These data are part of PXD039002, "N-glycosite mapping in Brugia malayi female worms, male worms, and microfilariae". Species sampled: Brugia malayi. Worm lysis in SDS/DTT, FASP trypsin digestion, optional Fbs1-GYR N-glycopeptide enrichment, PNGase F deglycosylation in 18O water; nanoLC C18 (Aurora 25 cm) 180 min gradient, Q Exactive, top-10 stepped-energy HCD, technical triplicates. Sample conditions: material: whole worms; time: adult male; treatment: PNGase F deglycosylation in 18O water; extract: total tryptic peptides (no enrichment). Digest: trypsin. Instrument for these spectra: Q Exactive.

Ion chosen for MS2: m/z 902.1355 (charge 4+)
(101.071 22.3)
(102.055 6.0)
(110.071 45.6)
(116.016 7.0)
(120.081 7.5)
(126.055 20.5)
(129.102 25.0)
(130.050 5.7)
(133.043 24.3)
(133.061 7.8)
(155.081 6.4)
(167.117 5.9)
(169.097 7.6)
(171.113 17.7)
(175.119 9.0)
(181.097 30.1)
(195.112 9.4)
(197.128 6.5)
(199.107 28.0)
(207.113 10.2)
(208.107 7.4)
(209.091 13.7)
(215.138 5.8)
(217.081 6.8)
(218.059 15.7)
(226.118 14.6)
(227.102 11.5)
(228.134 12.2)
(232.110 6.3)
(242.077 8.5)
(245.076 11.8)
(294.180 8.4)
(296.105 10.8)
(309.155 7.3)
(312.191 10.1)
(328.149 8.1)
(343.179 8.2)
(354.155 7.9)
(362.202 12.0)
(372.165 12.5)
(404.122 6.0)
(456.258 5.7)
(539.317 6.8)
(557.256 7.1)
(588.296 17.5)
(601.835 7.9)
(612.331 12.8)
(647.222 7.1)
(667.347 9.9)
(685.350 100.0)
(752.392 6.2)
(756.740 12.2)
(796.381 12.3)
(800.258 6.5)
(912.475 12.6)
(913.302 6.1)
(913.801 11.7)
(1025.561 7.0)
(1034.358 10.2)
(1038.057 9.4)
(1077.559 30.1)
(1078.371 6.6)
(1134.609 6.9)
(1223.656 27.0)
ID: SFHC(+57.02)DGTNDC(+57.02)QDGSDEIGC(+57.02)VQPTIVQPPETNK, strong
Molecular formula: C146H225N43O58S3
Error: -0.3 ppm
Backbone bonds with an ion: 11 of 31
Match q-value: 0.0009
Neutral mass: 3604.513 Da
Residues the ladder does not order: S1-H3, C4-D5, G6-D9, C10-E16, I17-C19, V20-Q21, P22-T23, V25-Q26, P28-E29, T30-K32
What each peak is:
(101.071 22.3) Q immonium
(102.055 6.0) E immonium
(110.071 45.6) H immonium
(116.016 7.0) n/a
(120.081 7.5) F immonium
(126.055 20.5) n/a
(129.102 25.0) y1-H2O
(130.050 5.7) n/a
(133.043 24.3) C(cam) immonium
(133.061 7.8) n/a
(155.081 6.4) n/a
(167.117 5.9) n/a
(169.097 7.6) n/a
(171.113 17.7) n/a
(175.119 9.0) n/a
(181.097 30.1) n/a
(195.112 9.4) n/a
(197.128 6.5) n/a
(199.107 28.0) n/a
(207.113 10.2) a2
(208.107 7.4) n/a
(209.091 13.7) n/a
(215.138 5.8) n/a
(217.081 6.8) n/a
(218.059 15.7) n/a
(226.118 14.6) n/a
(227.102 11.5) n/a
(228.134 12.2) n/a
(232.110 6.3) n/a
(242.077 8.5) n/a
(245.076 11.8) n/a
(294.180 8.4) internal PTI-H2O
(296.105 10.8) n/a
(309.155 7.3) n/a
(312.191 10.1) internal PTI
(328.149 8.1) internal PET
(343.179 8.2) y6^2+
(354.155 7.9) b3-H2O
(362.202 12.0) y3
(372.165 12.5) b3
(404.122 6.0) internal DC(+57.02)Q
(456.258 5.7) n/a
(539.317 6.8) internal PTIVQ
(557.256 7.1) n/a
(588.296 17.5) y5
(601.835 7.9) n/a
(612.331 12.8) y11^2+
(647.222 7.1) b5
(667.347 9.9) n/a
(685.350 100.0) y6
(752.392 6.2) n/a
(756.740 12.2) n/a
(796.381 12.3) y7-NH3
(800.258 6.5) n/a
(912.475 12.6) y8
(913.302 6.1) b16^2+
(913.801 11.7) b16^2+ M+1
(1025.561 7.0) y9
(1034.358 10.2) b9
(1038.057 9.4) n/a
(1077.559 30.1) n/a
(1078.371 6.6) b19^2+
(1134.609 6.9) n/a
(1223.656 27.0) y11